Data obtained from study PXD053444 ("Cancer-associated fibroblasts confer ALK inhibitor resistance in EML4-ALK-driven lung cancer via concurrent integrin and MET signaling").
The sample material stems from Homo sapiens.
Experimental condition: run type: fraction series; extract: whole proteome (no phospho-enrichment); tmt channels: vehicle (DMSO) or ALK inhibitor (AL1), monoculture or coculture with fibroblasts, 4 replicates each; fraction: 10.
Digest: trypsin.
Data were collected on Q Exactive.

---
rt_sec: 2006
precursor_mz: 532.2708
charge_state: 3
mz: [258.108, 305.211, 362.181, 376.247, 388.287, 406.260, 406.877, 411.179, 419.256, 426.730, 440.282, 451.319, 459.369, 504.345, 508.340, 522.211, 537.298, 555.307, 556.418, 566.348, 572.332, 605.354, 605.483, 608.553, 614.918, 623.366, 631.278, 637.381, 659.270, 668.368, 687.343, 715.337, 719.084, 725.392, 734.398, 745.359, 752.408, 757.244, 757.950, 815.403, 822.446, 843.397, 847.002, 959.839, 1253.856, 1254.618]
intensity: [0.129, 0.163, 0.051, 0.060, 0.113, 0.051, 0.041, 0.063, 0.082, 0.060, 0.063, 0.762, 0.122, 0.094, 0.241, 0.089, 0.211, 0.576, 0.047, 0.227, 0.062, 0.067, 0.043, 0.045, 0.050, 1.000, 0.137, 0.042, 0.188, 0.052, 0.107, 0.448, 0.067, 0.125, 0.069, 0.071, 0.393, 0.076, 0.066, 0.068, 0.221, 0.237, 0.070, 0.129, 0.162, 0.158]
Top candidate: [+304.2071]-YSC[+57.0215]QEGDK[+304.2071]
Confidence: 99%
Modified residues: a TMTpro tag on the N-terminus, carbamidomethylation on C3 and a TMTpro tag on K8 | Chemical formula: C55[13C]14H109N13[15N]4O23S | Theoretical neutral mass: 1593.7954 Da | Matched intensity: 61% | Bonds covered: 6 of 7 | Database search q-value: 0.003 | Source protein: Protein S100-A2 (S100A2, P29034) | Order not fixed by the main ion series: Y1-S2
Ions assigned:
623.366 → y(3)+
451.319 → y(1)+
555.307 → b(2)+
715.337 → b(3)+
752.408 → y(4)+
843.397 → b(4)+
566.348 → y(2)+
537.298 → b(2)-H2O+
305.211 → whole tag
258.108 → int(QE)
687.343 → a(3)+
734.398 → y(4)-H2O+
815.403 → a(4)+
605.354 → y(3)-H2O+
440.282 → a(1)+